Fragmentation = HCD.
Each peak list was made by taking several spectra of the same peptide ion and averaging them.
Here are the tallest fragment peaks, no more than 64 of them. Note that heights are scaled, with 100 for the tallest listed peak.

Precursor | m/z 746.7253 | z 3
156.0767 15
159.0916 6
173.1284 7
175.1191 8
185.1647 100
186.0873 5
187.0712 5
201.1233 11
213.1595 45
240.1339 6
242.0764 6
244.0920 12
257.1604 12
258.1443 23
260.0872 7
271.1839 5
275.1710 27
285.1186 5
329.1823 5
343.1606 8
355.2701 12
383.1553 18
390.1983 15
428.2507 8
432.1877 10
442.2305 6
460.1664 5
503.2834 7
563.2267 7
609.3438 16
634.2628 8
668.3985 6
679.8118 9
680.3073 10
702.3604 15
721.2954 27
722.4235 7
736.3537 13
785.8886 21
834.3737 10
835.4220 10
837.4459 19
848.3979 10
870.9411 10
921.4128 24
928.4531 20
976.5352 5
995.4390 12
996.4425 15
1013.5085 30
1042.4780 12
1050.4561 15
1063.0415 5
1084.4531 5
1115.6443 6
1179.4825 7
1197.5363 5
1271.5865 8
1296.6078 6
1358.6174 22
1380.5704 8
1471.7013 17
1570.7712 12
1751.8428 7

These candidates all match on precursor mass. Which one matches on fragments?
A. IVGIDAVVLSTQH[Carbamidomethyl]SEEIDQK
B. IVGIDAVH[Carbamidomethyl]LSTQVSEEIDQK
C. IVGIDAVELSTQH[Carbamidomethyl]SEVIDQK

Result: A, IVGIDAVVLSTQH[Carbamidomethyl]SEEIDQK. Looking at matched b and y ions, we get 19 for A, 13 for B and 12 for C.

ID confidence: 0.98
Peaks accounted for:
* 173.1284 = int LS-CO
* 185.1647 = a2
* 187.0712 = int DA
* 201.1233 = int LS
* 213.1595 = b2
* 244.0920 = int DQ
* 257.1604 = y2-H2O
* 258.1443 = y2-NH3
* 275.1710 = y2
* 390.1983 = y3
* 503.2834 = y4
* 668.3985 = b7
* 679.8118 = y11 2+
* 680.3073 = y11 2+ isotope
* 736.3537 = y12 2+
* 785.8886 = y13 2+
* 835.4220 = y14 2+
* 848.3979 = y7
* 870.9411 = y15 2+
* 928.4531 = y16 2+
* 1013.5085 = y18 2+
* 1042.4780 = y8
* 1063.0415 = y19 2+
* 1271.5865 = y10
* 1358.6174 = y11
* 1471.7013 = y12
* 1570.7712 = y13